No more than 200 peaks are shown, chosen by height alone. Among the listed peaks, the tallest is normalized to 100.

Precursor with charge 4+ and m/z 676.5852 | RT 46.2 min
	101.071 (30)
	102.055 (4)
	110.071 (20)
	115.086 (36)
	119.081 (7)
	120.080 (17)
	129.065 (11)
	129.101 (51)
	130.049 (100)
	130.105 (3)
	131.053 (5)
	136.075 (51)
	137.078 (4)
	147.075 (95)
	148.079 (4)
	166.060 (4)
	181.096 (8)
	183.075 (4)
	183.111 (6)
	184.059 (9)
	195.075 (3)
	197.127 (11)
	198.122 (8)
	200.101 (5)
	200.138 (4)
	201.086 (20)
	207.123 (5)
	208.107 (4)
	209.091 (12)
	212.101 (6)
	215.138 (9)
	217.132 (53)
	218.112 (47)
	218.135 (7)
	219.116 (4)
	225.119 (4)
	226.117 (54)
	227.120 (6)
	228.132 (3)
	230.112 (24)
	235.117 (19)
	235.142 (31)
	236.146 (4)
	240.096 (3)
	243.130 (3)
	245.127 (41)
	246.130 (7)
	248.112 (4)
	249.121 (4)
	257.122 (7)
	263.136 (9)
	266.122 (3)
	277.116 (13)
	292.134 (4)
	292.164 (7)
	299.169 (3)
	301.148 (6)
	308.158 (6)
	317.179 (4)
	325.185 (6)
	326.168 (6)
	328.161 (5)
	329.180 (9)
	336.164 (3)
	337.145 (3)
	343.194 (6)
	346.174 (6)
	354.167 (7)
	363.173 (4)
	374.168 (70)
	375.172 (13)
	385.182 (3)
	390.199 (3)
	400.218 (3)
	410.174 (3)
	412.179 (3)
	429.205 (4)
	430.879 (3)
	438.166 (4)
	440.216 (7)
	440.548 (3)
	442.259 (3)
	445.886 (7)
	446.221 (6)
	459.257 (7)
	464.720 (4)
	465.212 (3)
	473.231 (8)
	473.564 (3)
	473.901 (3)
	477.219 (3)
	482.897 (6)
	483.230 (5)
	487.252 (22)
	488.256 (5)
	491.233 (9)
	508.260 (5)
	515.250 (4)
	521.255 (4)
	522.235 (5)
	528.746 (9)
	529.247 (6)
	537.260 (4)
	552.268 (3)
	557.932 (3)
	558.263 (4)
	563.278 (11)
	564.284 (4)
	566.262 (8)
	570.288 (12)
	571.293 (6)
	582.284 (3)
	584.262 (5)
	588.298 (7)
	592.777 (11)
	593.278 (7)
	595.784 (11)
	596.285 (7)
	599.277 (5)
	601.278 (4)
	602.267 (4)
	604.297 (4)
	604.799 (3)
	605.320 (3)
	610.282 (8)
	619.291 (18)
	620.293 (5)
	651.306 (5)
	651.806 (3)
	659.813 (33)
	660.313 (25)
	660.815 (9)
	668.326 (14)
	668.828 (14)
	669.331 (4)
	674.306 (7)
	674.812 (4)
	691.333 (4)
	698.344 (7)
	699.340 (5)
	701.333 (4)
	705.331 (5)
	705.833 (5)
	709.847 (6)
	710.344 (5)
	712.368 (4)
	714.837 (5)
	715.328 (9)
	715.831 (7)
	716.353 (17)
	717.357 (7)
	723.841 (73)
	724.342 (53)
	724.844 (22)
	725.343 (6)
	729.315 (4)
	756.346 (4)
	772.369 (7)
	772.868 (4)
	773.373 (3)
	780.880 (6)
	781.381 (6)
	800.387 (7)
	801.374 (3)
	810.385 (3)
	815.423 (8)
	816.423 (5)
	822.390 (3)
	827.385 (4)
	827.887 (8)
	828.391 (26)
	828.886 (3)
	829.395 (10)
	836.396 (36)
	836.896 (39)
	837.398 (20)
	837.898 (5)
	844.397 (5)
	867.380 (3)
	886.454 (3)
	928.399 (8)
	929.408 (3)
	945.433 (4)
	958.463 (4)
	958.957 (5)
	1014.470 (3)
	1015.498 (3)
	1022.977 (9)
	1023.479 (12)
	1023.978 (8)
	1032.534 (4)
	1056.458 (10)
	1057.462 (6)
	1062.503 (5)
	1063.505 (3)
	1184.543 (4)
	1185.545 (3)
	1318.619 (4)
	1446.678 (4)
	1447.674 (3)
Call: VYKGDQHPHGAQQPQPFEITQVAQ (prob. 99%)
Modified residues: none; Calculated mass: 2702.3201 Da; Mass error: -3.1 ppm; Matched intensity: 71%; Bond coverage: 15 of 23; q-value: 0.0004; Protein: Large ribosomal subunit protein uL13 (rplM, Q53874); Protein's organism: Streptomyces coelicolor; Precursor neutral mass: 2702.312 Da; Order not shown by the fragments: V1-Y2, K3-D5, P8-H9, G10-A11, P16-F17, I19-Q21
Assignments:
101.071  immonium Q
102.055  immonium E
110.071  immonium H
120.080  immonium F
129.065  y1-H2O
130.049  y1-NH3
131.053  y1-NH3 M+1
136.075  immonium Y
137.078  immonium Y M+1
147.075  y1
148.079  y1 M+1
197.127  IT-H2O internal
198.122  QP-CO internal
200.101  y2-H2O
200.138  QV-CO internal
201.086  y2-NH3
207.123  HP-CO internal
212.101  TQ-H2O internal
215.138  IT internal
218.112  y2
219.116  y2 M+1
226.117  QP internal
227.120  QP internal M+1
228.132  QV internal
230.112  TQ internal
235.117  HP internal
235.142  a2
236.146  a2 M+1
243.130  EI internal
245.127  b2-H2O
246.130  b2-H2O M+1
249.121  FE-CO internal
257.122  QQ internal
263.136  b2
266.122  QH internal
277.116  FE internal
292.164  YK internal
299.169  y3-H2O
301.148  KGD internal
317.179  y3
325.185  ITQ-H2O internal
328.161  AQQ internal
329.180  TQV internal
343.194  ITQ internal
346.174  b6^2
363.173  QHP internal
374.168  PFE internal
375.172  PFE internal M+1
385.182  GAQQ internal
390.199  FEI internal
400.218  TQVA internal
429.205  KGDQ internal
438.166  GDQH internal
482.897  b13^3
483.230  b13^3 M+1
487.252  PFEI internal
488.256  PFEI internal M+1
491.233  PHGAQ internal
515.250  b14^3
557.932  b15^3
558.263  b15^3 M+1
563.278  b5
564.284  b5 M+1
588.298  PFEIT internal
595.784  b11^2
596.285  b11^2 M+1
599.277  PQPFE internal
619.291  PHGAQQ internal
620.293  PHGAQQ internal M+1
651.306  b12-NH3^2
651.806  b12-NH3^2 M+1
659.813  b12^2
660.313  b12^2 M+1
660.815  b12^2 M+2
674.306  b6-NH3
691.333  b6
714.837  b13-H2O^2
715.328  b13-NH3^2
715.831  b13-NH3^2 M+1
716.353  PFEITQ internal
717.357  PFEITQ internal M+1
723.841  b13^2
724.342  b13^2 M+1
724.844  b13^2 M+2
725.343  b13^2 M+3
772.369  b14^2
772.868  b14^2 M+1
773.373  b14^2 M+2
810.385  b7-H2O
827.385  b15-H2O^2
827.887  b15-NH3^2
828.391  b7
829.395  b7 M+1
836.396  b15^2
836.896  b15^2 M+1
837.398  b15^2 M+2
837.898  b15^2 M+3
958.463  b17^2
958.957  b17^2 M+1
1014.470  b18-NH3^2
1015.498  y9-NH3
1022.977  b18^2
1023.479  b18^2 M+1
1023.978  b18^2 M+2
1032.534  y9
1062.503  b9
1063.505  b9 M+1
1318.619  b12
1446.678  b13
1447.674  b13 M+1

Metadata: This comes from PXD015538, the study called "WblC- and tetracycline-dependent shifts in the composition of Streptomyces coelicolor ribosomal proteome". The sample was taken from Streptomyces coelicolor A3(2). Sample details: strain: A3(2); material: 70S ribosome fraction; genotype: wblC deletion mutant; treatment: tetracycline; dose: 0.25 µg/ml; time: 2 h. Proteolysis: trypsin. Which instrument and fragmentation? Q Exactive and HCD.